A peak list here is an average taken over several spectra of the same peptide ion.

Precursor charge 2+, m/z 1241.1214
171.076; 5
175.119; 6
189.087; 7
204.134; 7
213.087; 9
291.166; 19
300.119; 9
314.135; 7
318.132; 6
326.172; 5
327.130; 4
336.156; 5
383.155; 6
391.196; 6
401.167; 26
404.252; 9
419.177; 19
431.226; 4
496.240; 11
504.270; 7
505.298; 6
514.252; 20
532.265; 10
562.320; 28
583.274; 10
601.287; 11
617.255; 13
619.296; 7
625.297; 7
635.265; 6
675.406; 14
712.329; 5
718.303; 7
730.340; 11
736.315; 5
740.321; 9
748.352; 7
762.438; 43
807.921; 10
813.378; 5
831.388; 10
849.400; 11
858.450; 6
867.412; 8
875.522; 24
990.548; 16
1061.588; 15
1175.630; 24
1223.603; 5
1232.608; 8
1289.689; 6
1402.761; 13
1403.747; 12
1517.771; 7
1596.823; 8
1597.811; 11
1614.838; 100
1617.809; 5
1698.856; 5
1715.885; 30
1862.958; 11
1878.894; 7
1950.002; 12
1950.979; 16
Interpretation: STETLSFTPDNINADISLGTLSGK 0.65 / STETISFTPDNINADISLGTLSGK 0.35
Labelled peaks (top candidate): [(171.076, "b2-H2O"), (189.087, "b2"), (204.134, "y2"), (213.087, "int(PD)"), (291.166, "y3"), (300.119, "b3-H2O"), (314.135, "int(TPD)"), (318.132, "b3"), (327.130, "int(PDN)"), (336.156, "int(SFT)"), (401.167, "b4-H2O"), (404.252, "y4"), (419.177, "b4"), (504.270, "a5"), (505.298, "y5"), (514.252, "b5-H2O"), (532.265, "b5"), (562.320, "y6"), (601.287, "b6-H2O"), (619.296, "b6"), (625.297, "int(PDNINA)"), (675.406, "y7"), (748.352, "b7-H2O"), (762.438, "y8"), (807.921, "y16++"), (849.400, "b8-H2O"), (858.450, "y17++"), (867.412, "b8"), (875.522, "y9"), (990.548, "y10"), (1061.588, "y11"), (1175.630, "y12"), (1232.608, "precursor-NH3++"), (1402.761, "y14"), (1403.747, "y14 M+1"), (1517.771, "y15"), (1596.823, "y16-H2O"), (1597.811, "y16-NH3"), (1614.838, "y16"), (1698.856, "y17-NH3"), (1715.885, "y17"), (1862.958, "y18"), (1950.002, "y19"), (1950.979, "y19 M+1")]

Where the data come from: The sample material stems from Escherichia coli. Fragmentation was carried out by HCD.